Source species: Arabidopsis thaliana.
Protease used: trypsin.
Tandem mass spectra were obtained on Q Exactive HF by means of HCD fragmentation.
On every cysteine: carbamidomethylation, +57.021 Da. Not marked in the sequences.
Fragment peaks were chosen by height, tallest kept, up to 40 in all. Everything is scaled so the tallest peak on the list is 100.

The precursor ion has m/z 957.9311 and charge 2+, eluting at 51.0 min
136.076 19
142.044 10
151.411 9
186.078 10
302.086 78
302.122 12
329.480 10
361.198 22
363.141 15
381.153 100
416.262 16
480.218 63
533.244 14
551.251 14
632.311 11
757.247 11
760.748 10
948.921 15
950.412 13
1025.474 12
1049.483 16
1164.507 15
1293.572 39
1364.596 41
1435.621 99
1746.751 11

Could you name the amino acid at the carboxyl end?
Arginine, R.

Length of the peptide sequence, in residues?
17 residues in total.

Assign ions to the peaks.
- 416.262: y4
- 950.412: y8
- 1049.483: y9 +V
- 1164.507: y10 +D
- 1293.572: y11 +E
- 1364.596: y12 +A
- 1435.621: y13 +A
- 381.153: b3 +ENH
- 480.218: b4 +V
- 551.251: b5 +A
- 363.141: b3-H2O
- 533.244: b5-H2O
- 948.921: parent-H2O++

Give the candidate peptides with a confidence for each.
ENHVAAEDVCMQDVAAR
Confidence: probable
Other possibilities: none

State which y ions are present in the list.
y4, y8, y9, y10, y11, y12 and y13.

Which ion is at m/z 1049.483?
Assignment for m/z 1049.483: y9, i.e. the last 9 residues (VCMQDVAAR), charge 1+.

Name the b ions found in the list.
b3, b4 and b5.